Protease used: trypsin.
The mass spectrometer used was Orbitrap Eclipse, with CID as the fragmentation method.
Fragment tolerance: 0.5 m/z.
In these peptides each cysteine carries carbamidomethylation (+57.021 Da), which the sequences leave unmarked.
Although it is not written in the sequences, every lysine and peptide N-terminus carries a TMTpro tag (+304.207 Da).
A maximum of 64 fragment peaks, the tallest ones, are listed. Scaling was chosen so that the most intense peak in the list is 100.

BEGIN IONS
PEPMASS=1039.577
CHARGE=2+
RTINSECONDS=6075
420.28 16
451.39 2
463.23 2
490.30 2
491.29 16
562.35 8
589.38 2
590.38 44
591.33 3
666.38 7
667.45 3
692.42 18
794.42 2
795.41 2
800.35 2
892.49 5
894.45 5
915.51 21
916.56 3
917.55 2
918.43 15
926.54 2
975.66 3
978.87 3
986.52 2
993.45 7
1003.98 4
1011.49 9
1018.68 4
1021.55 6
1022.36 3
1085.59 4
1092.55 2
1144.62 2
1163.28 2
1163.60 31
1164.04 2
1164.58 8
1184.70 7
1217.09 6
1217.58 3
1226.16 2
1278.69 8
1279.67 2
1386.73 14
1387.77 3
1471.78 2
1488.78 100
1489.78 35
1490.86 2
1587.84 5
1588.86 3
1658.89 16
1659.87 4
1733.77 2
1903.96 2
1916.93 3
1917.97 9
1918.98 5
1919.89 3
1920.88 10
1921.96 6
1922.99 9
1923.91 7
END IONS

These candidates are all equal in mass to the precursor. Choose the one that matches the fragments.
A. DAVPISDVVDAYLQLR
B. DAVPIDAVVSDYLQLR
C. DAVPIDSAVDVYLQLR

B: DAVPIDAVVSDYLQLR.

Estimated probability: 99%
Assigned peaks: b1 (420.28), a2 (463.23), b2 (491.29), a3 (562.35), b3 (590.38), b3 isotope (591.33), y5 (692.42), y14++ (794.42), b5 (800.35), y7 (894.45), b6 (915.51), b6 isotope (916.56), y8-H2O (975.66), b7 (986.52), y8 (993.45), b8 (1085.59), y9 (1092.55), y10 (1163.60), b9 (1184.70), y11 (1278.69), y11 isotope (1279.67), b11 (1386.73), b11 isotope (1387.77), y13-NH3 (1471.78), y13 (1488.78), y13 isotope (1489.78), y14 (1587.84), y14 isotope (1588.86), y15 (1658.89), y15 isotope (1659.87), b15 (1903.96)